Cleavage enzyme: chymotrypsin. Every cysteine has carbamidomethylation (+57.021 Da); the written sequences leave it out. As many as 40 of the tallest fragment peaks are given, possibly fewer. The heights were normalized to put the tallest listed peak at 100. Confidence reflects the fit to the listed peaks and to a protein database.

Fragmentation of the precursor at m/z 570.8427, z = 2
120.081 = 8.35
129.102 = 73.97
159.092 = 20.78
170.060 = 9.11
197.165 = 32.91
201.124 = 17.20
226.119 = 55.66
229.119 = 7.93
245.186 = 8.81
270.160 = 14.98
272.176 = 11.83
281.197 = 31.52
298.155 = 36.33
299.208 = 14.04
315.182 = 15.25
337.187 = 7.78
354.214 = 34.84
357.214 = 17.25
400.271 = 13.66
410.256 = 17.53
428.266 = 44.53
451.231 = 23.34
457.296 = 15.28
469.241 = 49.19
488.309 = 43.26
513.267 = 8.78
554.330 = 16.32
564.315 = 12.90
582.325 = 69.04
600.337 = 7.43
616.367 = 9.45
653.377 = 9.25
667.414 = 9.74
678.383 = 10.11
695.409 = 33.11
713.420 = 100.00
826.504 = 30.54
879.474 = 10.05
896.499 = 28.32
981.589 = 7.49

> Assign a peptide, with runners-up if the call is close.
KWLPQKDLL
Probability: 99%
Lower-ranked matches: none found

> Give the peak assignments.
159.092: immonium W, 201.124: int(DL-CO), 226.119: int(PQ), 229.119: int(DL), 245.186: y2, 298.155: b2-NH3, 315.182: b2, 354.214: int(PQK), 357.214: y6++, 400.271: a3, 410.256: b3-H2O, 428.266: b3, 469.241: int(PQKD), 488.309: y4, 582.325: int(PQKDL), 616.367: y5, 653.377: b5, 695.409: y6-H2O, 713.420: y6, 826.504: y7, 879.474: b7-NH3, 896.499: b7

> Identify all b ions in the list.
b2, b3, b5 and b7.

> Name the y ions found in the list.
y2, y4, y5, y6 and y7.